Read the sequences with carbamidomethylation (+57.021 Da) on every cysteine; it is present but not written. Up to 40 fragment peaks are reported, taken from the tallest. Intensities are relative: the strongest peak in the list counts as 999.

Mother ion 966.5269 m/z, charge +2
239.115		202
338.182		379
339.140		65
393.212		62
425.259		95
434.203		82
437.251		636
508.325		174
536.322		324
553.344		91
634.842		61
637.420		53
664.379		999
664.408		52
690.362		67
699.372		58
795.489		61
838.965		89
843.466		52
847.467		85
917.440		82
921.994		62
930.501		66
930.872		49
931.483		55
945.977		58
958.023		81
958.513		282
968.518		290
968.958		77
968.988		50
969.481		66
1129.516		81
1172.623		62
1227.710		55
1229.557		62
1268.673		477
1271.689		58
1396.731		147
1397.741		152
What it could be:
1) THVVVQPIQGSFVDHLR (prob. 90%)
PTMs: none
Intensity explained: 66%
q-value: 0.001
Order not shown by the fragments: T1-H2, P7-D14, H15-R17
Fragment assignments:
- 239.115: b2
- 338.182: b3
- 425.259: y3
- 437.251: b4
- 508.325: a5
- 536.322: b5
- 634.842: y11++
- 664.379: b6
- 690.362: y12-NH3++
- 838.965: y15-NH3++
- 847.467: y15++
- 958.023: p-NH3++
- 1268.673: y11
- 1396.731: y12
- 1397.741: y12 13C

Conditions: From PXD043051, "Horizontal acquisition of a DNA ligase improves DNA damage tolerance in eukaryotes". Sample source (organism): Adineta vaga. The protease here was trypsin. The peptides were measured on timsTOF Pro.